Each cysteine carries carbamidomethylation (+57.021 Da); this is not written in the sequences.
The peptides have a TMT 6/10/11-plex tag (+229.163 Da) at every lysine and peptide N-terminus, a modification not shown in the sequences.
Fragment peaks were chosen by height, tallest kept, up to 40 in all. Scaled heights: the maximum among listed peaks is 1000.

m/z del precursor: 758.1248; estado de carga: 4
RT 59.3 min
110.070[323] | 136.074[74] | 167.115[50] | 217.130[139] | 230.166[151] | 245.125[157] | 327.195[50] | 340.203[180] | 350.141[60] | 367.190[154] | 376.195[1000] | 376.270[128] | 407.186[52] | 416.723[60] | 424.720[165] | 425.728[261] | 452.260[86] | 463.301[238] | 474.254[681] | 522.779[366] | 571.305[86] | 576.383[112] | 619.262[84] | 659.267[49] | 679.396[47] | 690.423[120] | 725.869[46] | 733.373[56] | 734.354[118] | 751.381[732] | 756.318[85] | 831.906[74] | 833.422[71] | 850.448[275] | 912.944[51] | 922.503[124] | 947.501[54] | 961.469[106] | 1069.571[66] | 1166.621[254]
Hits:
* RSYDVPPPPM[+15.9949]EPDHPFYS[-18.0106]NISK - 80%
Ion assignments: {"110.07": "Imm-H", "136.07": "Imm-Y", "217.13": "internal PF-28", "230.17": "intact tag", "245.13": "internal PF", "350.14": "internal PDH", "367.19": "b4-18(2+)", "376.20": "b4(2+)", "376.27": "y1", "416.72": "b5-18(2+)", "425.73": "b5(2+)", "463.30": "y2", "474.25": "b6(2+)", "522.78": "b7(2+)", "571.31": "b8(2+)", "576.38": "y3", "690.42": "y4", "733.37": "b4-18", "734.35": "b4-17", "751.38": "b4", "833.42": "b5-17", "850.45": "b5", "922.50": "y6", "947.50": "b6", "1069.57": "y7", "1166.62": "y8"}

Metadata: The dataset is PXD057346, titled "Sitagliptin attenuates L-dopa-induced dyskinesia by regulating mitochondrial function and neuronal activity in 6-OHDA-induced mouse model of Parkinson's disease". Source organism: Mus musculus. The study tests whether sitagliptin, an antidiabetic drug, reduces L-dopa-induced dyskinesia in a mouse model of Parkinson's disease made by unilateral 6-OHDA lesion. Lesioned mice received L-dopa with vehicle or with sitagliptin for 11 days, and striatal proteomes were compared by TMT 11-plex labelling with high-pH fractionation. Enzymatic digestion was performed using trypsin. The measurements used Orbitrap Exploris 240 as the mass spectrometer and HCD for fragmentation.